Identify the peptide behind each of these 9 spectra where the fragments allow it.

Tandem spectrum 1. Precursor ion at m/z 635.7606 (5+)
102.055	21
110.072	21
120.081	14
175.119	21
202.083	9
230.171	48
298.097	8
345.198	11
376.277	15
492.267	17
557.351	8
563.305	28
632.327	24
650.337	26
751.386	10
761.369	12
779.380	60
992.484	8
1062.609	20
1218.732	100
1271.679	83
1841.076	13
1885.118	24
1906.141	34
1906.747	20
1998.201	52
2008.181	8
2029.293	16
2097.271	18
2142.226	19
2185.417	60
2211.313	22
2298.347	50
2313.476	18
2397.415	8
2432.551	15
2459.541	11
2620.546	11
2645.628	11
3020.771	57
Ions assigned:
* 102.055 = imm(E)
* 110.072 = imm(H)
* 120.081 = imm(F)
* 230.171 = intact tag
* 345.198 = b1
* 376.277 = y1
* 492.267 = b2
* 563.305 = b3
* 632.327 = b4-H2O
* 650.337 = b4
* 751.386 = a5
* 761.369 = b5-H2O
* 779.380 = b5
* 1218.732 = y6
Peptide call: (tmt)-DFASEVSNVLNK(tmt)GHPK(tmt)VC(cam)EK(tmt)
Confidence: fairly high
Other possibilities: -

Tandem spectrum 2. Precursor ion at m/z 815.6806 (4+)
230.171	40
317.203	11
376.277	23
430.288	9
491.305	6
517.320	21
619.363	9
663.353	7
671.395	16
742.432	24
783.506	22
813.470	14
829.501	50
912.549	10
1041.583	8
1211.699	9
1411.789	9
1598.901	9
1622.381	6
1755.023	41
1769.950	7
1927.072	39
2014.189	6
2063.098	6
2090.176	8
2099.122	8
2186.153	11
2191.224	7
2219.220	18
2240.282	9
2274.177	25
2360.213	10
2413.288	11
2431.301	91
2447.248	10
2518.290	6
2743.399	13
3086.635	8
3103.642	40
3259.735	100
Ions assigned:
* 230.171 = intact tag
* 317.203 = b1
* 430.288 = b2
* 517.320 = b3
* 671.395 = b5
* 742.432 = b6
* 783.506 = y5
* 813.470 = b7
* 912.549 = y6
* 1041.583 = y7
* 1211.699 = y9
* 1755.023 = y12
* 1927.072 = y14
* 2099.122 = y16
* 2186.153 = y17
* 2360.213 = y19
* 2447.248 = y20
* 2518.290 = y21
* 2743.399 = y24
Peptide call: (tmt)-SLSPGAASSSSGDGDGK(tmt)EGLEEPK(tmt)GPR
Confidence: high
Other possibilities: -

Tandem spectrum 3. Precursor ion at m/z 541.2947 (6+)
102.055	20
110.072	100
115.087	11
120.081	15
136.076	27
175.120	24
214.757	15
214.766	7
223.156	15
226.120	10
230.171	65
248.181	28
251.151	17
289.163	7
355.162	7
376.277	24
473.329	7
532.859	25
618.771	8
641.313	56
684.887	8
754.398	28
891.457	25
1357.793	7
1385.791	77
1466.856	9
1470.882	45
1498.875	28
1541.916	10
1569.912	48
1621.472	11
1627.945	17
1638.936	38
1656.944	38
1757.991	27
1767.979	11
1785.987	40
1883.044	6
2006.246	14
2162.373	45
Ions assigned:
* 102.055 = imm(E)
* 110.072 = imm(H)
* 136.076 = imm(Y)
* 175.120 = y1
* 223.156 = int. LH-CO
* 226.120 = int. PQ
* 230.171 = intact tag
* 251.151 = int. LH
* 289.163 = y2
* 355.162 = int. EPQ
* 641.313 = y6
* 684.887 = b7-NH3(2+)
* 754.398 = y7
* 891.457 = y8
* 1357.793 = a7
* 1385.791 = b7
* 1470.882 = a8
* 1498.875 = b8
* 1541.916 = a9
* 1569.912 = b9
* 1638.936 = b10-H2O
* 1656.944 = b10
* 1757.991 = a11
* 1767.979 = b11-H2O
* 1785.987 = b11
* 1883.044 = b12
Peptide call: (tmt)-RHPYK(tmt)MNLASEPQEVLHIGSAHNR
Confidence: fairly high
Other possibilities: -

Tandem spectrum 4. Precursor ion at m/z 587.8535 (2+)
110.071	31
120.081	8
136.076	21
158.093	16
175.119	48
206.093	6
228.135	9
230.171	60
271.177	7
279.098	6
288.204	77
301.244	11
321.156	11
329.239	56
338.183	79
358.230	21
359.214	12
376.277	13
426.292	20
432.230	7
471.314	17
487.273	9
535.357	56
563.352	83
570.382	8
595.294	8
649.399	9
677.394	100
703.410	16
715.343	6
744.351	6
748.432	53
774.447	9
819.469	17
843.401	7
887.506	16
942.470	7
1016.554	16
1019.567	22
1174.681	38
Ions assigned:
* 158.093 = y1-NH3
* 175.119 = y1
* 230.171 = intact tag
* 271.177 = y2-NH3
* 288.204 = y2
* 358.230 = b1
* 471.314 = b2
* 570.382 = b3
* 887.506 = b6
Peptide call: (tmt)-QIVTTDLR
Confidence: medium
Other possibilities: -

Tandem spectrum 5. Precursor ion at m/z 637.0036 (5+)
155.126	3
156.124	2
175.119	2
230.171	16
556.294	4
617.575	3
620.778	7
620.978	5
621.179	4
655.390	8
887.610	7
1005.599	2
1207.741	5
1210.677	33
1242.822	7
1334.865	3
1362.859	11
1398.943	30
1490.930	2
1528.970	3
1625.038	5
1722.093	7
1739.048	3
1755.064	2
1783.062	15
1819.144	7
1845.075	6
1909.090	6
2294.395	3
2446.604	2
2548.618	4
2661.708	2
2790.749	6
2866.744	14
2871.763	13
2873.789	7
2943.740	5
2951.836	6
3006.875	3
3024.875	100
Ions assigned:
* 230.171 = intact tag
* 887.610 = y4
* 1005.599 = b5
* 1334.865 = a6
* 1362.859 = b6
* 1398.943 = y7
* 1625.038 = y9
* 1722.093 = y10
* 1755.064 = a10
* 1783.062 = b10
* 1819.144 = y11
* 2294.395 = b13
Peptide call: (tmt)-STK(tmt)TEK(tmt)PPPEPGK(tmt)PK(tmt)GK(tmt)
Confidence: fairly high
Other possibilities: -

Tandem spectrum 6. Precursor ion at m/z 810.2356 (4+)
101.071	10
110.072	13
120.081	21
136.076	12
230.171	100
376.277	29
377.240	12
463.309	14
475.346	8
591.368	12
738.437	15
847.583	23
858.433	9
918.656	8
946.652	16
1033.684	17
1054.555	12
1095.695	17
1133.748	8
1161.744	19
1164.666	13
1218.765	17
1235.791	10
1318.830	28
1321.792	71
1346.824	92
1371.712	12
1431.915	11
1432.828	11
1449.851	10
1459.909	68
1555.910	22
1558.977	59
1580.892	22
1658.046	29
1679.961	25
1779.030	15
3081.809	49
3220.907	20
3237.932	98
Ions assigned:
* 101.071 = imm(Q)
* 120.081 = imm(F)
* 230.171 = intact tag
* 376.277 = y1
* 377.240 = b1
* 463.309 = y2
* 591.368 = y3
* 738.437 = y4
* 847.583 = b3
* 918.656 = a4
* 946.652 = b4
* 1033.684 = b5
* 1095.695 = y5
* 1133.748 = a6
* 1161.744 = b6
* 1218.765 = b7
* 1318.830 = a8
* 1321.792 = y7
* 1346.824 = b8
* 1431.915 = a9
* 1432.828 = y8-NH3
* 1449.851 = y8
* 1459.909 = b9
* 1558.977 = b10
* 1580.892 = y9
* 1658.046 = b11
* 1679.961 = y10
* 1779.030 = y11
* 3237.932 = precursor
Peptide call: (tmt)-FLK(tmt)VSQGQLVVMQPEK(tmt)FQSK(tmt)
Confidence: high
Other possibilities: -

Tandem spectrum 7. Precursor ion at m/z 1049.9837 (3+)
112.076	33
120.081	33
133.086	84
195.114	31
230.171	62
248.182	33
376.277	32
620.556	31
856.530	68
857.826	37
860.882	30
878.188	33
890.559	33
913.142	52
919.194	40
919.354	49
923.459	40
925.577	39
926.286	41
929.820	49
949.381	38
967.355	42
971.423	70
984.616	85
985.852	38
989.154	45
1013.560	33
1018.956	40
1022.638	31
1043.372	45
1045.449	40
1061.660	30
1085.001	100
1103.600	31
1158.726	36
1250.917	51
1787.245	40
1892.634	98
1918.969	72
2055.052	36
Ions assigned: no assignments
Peptide call: no confident match

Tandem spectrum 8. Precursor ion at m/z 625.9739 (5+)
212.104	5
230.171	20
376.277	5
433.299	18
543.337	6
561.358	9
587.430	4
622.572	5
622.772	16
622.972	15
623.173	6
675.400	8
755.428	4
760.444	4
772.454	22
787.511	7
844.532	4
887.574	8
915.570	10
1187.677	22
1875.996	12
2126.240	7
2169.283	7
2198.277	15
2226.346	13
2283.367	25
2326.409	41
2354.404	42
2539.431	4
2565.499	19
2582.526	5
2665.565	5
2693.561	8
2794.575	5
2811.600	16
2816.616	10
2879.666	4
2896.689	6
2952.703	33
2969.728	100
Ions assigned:
* 230.171 = intact tag
* 376.277 = y1
* 433.299 = y2
* 543.337 = b3
* 561.358 = y4
* 622.572 = precursor-NH3(5+)
* 622.772 = precursor-NH3(5+) M+1
* 622.972 = precursor-NH3(5+) M+2
* 623.173 = precursor-NH3(5+) M+3
* 675.400 = y5
* 2565.499 = b16
* 2665.565 = a18
* 2693.561 = b18
Peptide call: (tmt)-EALK(tmt)QEVMSLHK(tmt)QLQNAGGK(tmt)
Confidence: low
Other possibilities: -

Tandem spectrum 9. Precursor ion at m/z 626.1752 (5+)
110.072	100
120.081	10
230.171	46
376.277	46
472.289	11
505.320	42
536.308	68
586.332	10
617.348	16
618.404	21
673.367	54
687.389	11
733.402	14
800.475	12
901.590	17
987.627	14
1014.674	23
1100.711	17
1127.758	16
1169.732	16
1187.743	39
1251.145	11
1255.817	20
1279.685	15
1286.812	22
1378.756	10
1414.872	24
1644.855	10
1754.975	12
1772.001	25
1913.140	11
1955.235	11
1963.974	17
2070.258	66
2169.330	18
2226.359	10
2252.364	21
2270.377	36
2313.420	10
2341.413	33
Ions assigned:
* 110.072 = imm(H)
* 230.171 = intact tag
* 376.277 = y1
* 536.308 = y2
* 673.367 = y3
* 687.389 = int. K(tmt)DDV
* 901.590 = b4
* 1014.674 = b5
* 1127.758 = b6
* 1255.817 = b7
* 1955.235 = b11
* 2070.258 = b12
* 2169.330 = b13
* 2252.364 = b14-H2O
* 2270.377 = b14
* 2313.420 = a15
* 2341.413 = b15
Peptide call: (tmt)-TVNK(tmt)ILQINK(tmt)DDVTALHC(cam)K(tmt)
Confidence: high
Other possibilities: -

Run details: Sample: Homo sapiens. Digestion of the proteins employed trypsin. For these measurements the instrument was Q Exactive HF-X. These are deconvoluted peaks, so an ion of higher charge, the precursor included, can appear at its 1+ m/z.